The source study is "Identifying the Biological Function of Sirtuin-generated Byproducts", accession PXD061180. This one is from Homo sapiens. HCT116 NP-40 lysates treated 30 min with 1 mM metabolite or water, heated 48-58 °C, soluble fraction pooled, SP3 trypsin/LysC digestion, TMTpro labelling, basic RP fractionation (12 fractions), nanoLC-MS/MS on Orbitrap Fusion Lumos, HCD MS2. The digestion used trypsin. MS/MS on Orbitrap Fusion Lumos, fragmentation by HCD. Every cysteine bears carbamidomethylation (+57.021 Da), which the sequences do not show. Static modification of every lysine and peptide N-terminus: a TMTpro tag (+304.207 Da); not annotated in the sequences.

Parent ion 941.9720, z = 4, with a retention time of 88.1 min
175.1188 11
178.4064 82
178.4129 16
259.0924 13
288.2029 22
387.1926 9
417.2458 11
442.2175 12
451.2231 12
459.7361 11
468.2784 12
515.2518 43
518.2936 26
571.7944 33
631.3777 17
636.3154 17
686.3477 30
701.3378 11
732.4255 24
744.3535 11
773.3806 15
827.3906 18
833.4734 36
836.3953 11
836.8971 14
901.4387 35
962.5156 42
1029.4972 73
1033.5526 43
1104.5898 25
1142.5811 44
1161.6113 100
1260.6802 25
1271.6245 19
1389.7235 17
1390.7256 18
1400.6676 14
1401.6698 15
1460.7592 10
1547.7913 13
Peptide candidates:
1) YW[Dioxidation]SQQIEESTTVVTTQSAEVGAAETTLTELR	90%
Modified residues: dioxidation on W2
Chemical formula: C155[13C]7H259N39[15N]2O61
Mass error: -0.3 ppm
Matched intensity: 70%
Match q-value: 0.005
Protein: Keratin, type I cytoskeletal 18 (KRT18, P05783)
Location: 270-300
Species: Homo sapiens
Neutral mass: 3763.859 Da
Order not shown by the fragments: S9-Q16
Assignments: 175.12 y1, 288.20 y2, 417.25 y3, 518.29 y4, 631.38 y5, 732.43 y6, 833.47 y7, 962.52 y8, 1033.55 y9, 1104.59 y10, 1161.61 y11, 1260.68 y12, 1389.72 y13, 1460.76 y14, 1547.79 y15, 468.28 b1, 686.35 b2, 773.38 b3, 901.44 b4, 1029.50 b5, 1142.58 b6, 1271.62 b7, 1400.67 b8, 259.09 int EE, 1390.73 y13 13C, 1401.67 b8 13C